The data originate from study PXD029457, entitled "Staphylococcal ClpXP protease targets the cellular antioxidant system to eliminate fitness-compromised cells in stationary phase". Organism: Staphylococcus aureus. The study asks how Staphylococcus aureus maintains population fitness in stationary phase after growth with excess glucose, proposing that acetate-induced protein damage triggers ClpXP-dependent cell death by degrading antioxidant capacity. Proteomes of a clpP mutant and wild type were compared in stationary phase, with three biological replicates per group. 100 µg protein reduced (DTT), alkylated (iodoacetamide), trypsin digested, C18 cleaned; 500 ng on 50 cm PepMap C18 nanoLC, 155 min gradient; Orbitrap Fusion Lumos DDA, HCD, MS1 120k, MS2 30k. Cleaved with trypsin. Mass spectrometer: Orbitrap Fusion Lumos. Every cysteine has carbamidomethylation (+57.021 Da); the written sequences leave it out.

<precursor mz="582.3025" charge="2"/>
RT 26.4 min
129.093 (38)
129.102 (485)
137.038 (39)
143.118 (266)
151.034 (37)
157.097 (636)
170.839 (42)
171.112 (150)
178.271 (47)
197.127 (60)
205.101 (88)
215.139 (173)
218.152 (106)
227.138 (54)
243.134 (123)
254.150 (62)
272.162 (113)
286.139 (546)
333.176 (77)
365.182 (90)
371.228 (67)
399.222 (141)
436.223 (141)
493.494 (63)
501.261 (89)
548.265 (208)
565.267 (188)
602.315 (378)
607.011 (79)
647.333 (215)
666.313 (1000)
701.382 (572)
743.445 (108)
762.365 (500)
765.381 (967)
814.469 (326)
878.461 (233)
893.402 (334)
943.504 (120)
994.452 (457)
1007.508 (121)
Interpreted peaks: 129.102 = a2, 157.097 = b2, 215.139 = int(EI-CO), 218.152 = y2, 243.134 = int(EI), 286.139 = b3, 365.182 = y3, 371.228 = a4, 399.222 = b4, 436.223 = y4, 565.267 = y5, 602.315 = y6-CH4SO, 666.313 = y6, 701.382 = y7-CH4SO, 765.381 = y7, 814.469 = y8-CH4SO, 878.461 = y8, 943.504 = y9-CH4SO, 1007.508 = y9
Putative IDs: {"GVEIVTEAM[+15.9949]AK": "99%"}
Modified residues: oxidation on M9
Formula: C49H86N12O18S
Precursor neutral mass: 1162.590 Da
Order taken from the database: G1-V2, A10-K11
Apparently also in the isolation window: GITMDVSQDAK [z=2] - 171.112 = b2, 272.162 = b3, 333.176 = y3, 548.265 = y5, 647.333 = y6, 762.365 = y7, 893.402 = y8, 994.452 = y9